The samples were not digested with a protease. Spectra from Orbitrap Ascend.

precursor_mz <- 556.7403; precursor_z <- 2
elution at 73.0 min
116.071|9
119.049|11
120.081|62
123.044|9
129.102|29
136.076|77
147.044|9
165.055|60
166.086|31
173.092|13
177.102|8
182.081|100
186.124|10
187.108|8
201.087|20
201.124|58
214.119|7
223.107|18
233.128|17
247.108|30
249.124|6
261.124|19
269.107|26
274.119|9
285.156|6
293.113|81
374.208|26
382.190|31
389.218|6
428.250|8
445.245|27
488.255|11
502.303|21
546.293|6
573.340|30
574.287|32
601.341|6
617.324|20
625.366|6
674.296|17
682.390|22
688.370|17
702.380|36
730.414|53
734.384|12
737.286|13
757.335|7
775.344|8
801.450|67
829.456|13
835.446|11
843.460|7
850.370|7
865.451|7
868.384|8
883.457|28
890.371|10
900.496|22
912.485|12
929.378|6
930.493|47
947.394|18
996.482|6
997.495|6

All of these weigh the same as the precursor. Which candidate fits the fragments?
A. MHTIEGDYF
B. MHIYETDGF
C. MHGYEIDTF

The peptide is MHIYETDGF (B). For the b and y ions, the match counts are 3 for A, 8 for B and 3 for C.

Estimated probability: 0.99
Ion assignments:
- 166.09: y1
- 223.11: y2
- 269.11: b2
- 382.19: b3
- 674.30: b5
- 775.34: b6
- 890.37: b7
- 947.39: b8
- 757.34: b6-H2O
- 929.38: b8-H2O
- 120.08: imm F
- 136.08: imm Y
Probable second peptide in the scan: NVAFPPEALR, charge 2, m/z 557.31; its peaks: b2 214.12, b3 285.16, y6 682.39, y7 829.46, y8 900.50